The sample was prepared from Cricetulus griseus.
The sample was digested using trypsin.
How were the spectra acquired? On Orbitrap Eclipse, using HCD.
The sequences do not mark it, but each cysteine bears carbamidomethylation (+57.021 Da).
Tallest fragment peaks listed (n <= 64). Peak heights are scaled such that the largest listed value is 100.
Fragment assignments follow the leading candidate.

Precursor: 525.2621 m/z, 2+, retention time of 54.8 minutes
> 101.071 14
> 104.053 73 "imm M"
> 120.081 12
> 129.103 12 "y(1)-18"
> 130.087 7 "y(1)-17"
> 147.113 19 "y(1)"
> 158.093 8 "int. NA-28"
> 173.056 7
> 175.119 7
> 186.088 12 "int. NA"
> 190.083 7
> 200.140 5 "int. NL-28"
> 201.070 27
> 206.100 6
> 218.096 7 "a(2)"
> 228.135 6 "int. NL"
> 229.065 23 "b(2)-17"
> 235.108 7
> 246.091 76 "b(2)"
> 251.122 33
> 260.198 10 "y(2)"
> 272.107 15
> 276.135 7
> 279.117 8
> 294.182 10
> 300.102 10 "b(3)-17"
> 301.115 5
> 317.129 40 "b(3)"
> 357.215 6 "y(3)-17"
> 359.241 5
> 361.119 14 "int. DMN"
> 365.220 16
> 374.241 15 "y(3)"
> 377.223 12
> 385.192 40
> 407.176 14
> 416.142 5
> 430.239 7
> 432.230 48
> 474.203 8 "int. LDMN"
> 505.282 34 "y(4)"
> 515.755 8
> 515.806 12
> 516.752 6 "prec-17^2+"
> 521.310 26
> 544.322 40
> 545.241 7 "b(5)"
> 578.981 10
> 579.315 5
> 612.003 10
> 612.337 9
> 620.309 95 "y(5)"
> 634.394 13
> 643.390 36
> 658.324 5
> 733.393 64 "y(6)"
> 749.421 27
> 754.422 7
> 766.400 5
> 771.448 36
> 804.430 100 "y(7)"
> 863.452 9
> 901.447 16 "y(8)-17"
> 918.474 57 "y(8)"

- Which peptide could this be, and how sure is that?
  MNALDMNLK
How sure: 99%
Another precursor seems to contribute: MFQVGQALR (2+), giving y(1) = 175.119 | b(2) = 279.117 | y(3) = 359.241 | b(3) = 407.176 | y(5) = 544.322 | y(6) = 643.390 | y(7) = 771.448